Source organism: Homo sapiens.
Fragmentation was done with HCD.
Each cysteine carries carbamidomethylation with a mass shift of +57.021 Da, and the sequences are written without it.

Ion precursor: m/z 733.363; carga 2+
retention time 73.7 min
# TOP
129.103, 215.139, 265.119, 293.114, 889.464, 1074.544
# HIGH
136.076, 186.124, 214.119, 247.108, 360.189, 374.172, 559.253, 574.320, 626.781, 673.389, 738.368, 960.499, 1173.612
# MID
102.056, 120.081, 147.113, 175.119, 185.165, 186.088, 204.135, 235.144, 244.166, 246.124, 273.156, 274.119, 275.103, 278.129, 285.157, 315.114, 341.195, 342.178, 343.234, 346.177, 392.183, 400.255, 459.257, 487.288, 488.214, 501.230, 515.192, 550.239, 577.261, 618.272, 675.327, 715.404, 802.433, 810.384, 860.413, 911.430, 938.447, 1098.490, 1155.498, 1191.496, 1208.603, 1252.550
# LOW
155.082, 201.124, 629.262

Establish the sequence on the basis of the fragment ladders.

The precursor, m/z 733.363 with charge state 2+, has neutral mass 1464.711 Da.

Stepping through the y ions from the C-terminus, beginning from water plus a proton (19.018):
y2 215.139: +196.121 = a mass that would fit P + V
y3 343.234: +128.095 = K
y4 400.255: +57.021 = G
y5 487.288: +87.033 = S
y6 574.320: +87.032 = S
y7 673.389: +99.069 = V
y8 802.433: +129.044 = E
y9 889.464: +87.031 = S
y10 960.499: +71.035 = A
y11 1074.544: +114.045 = N
y12 1173.612: +99.068 = V
MH+ minus the last y ion: 292.11 = a mass that would fit E + Y

In the b series, reading runs from the N-terminus and begins at a proton (1.007):
b2 293.114: +292.107 = a mass that would fit E + Y
b3 392.183: +99.069 = V
b5 577.261: +185.078 = a mass that would fit A + N, or G + Q

That gives {292.107}VNASEVSSGK{196.121}; these steps do not settle the rest.

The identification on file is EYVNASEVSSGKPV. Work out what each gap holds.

The gap of 292.107 is EY, calculated 292.106.
The gap of 196.121 is PV, calculated 196.121.
Calculated mass 1464.710 Da; observed 1464.711 Da.

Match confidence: almost certain
Peaks accounted for:
| m/z | ion |
|---|---|
| 102.056 | a1+ |
| 136.076 | imm. Y |
| 186.088 | int. NA |
| 186.124 | int. GK |
| 214.119 | int. VN |
| 215.139 | y2+ |
| 265.119 | a2+ |
| 273.156 | int. SGK |
| 275.103 | b2-H2O+ |
| 285.157 | int. VNA |
| 293.114 | b2+ |
| 343.234 | y3+ |
| 360.189 | int. SSGK |
| 374.172 | b3-H2O+ |
| 392.183 | b3+ |
| 400.255 | y4+ |
| 487.288 | y5+ |
| 488.214 | b4-H2O+ |
| 559.253 | b5-H2O+ |
| 574.320 | y6+ |
| 577.261 | b5+ |
| 673.389 | y7+ |
| 802.433 | y8+ |
| 889.464 | y9+ |
| 960.499 | y10+ |
| 1074.544 | y11+ |
| 1173.612 | y12+ |